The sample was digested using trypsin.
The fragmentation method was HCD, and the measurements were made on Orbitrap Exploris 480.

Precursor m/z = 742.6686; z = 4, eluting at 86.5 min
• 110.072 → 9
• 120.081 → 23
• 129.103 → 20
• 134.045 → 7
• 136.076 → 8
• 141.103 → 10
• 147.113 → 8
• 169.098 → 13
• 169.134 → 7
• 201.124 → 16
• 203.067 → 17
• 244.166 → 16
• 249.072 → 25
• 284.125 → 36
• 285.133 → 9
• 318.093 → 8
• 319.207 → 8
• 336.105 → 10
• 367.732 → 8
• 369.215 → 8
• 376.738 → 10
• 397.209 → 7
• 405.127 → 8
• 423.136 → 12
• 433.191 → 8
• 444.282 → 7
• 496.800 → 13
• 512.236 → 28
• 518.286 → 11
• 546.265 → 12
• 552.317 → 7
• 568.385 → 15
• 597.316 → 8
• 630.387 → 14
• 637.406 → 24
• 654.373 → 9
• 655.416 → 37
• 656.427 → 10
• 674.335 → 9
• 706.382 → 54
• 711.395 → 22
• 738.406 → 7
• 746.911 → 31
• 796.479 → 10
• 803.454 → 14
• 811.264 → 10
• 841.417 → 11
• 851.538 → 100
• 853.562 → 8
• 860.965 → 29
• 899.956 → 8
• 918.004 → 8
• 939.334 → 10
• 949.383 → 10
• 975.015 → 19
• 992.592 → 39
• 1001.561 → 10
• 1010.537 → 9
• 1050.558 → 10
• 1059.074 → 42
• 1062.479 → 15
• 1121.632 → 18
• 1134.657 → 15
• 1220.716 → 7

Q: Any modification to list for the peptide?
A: No modifications to list.

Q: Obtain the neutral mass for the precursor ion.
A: The calculation (m/z − 1.00728) × 4 returns 2966.645 Da.

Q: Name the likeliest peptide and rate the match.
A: KLQVVSPVPADIDIANSVEPVHISQIAK [very strong]

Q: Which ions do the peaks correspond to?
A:
147.113,y1
992.592,y9
496.800,y9 2+
1121.632,y10
1220.716,y11
654.373,y12 2+
711.395,y13 2+
746.911,y14 2+
803.454,y15 2+
860.965,y16 2+
975.015,y18 2+
1010.537,y19 2+
1059.074,y20 2+
706.382,y20 3+
568.385,b5
655.416,b6
376.738,b7 2+
851.538,b8
1134.657,b11
129.103,y1-H2O
201.124,y2-NH3
552.317,y10-H2O 2+
1050.558,y20-NH3 2+
637.406,b6-H2O
319.207,b6-H2O 2+
367.732,b7-H2O 2+
141.103,int. PA-CO
169.098,int. PA
284.125,int. PAD
397.209,int. PADI
512.236,int. PADID
110.072,immonium H
Probable co-eluting peptide: FGPMIQC(+57.02)DLSSDD/2 at m/z 742.81, with y1 134.045, y2 249.072, y3 336.105, y4 423.136, b4 433.191, b6 674.335, y8 939.334, b9 1062.479